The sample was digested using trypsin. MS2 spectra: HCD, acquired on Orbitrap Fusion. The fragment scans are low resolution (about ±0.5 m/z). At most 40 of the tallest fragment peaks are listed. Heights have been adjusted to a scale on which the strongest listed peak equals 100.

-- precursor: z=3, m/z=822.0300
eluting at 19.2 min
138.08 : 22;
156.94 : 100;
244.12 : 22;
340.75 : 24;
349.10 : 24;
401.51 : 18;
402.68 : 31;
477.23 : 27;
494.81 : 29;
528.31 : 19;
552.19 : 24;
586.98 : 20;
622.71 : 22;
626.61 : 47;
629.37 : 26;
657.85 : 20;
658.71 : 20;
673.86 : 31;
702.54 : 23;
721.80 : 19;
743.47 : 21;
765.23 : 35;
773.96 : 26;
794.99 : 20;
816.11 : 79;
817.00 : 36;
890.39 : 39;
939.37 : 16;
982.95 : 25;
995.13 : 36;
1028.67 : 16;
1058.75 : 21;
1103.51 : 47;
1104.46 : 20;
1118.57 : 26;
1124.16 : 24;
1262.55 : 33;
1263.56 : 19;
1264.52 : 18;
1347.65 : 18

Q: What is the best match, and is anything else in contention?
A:
* RTQSNDTSLDSGVDMNEHQSSR (confident)

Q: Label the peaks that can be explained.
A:
y1-H2O+ 156.94
p-H2O+++ 816.11
y17+++ 626.61
y9+ 1103.51
b8+ 890.39
b12+ 1262.55
y12++ 673.86
b7++ 402.68
y8++ 494.81
y4+ 477.23
b10+ 1118.57
y3+ 349.10
y9++ 552.19
b6+ 702.54
y2-H2O+ 244.12
b12-H2O++ 622.71
b19++ 1058.75
y6+ 743.47
y9+ M+1 1104.46
b12+ M+1 1263.56
y17++ 939.37

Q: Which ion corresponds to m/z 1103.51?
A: m/z 1103.51 = y9+; the last 9 residues (DMNEHQSSR), charge 1+.

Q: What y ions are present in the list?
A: y3, y4, y6, y8, y9, y12 and y17.

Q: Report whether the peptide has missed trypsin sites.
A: The sequence shows 1: after R1.

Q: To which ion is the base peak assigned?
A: That peak, m/z 156.94, is y1-H2O+: the last residue (R), charge 1+ after loss of water.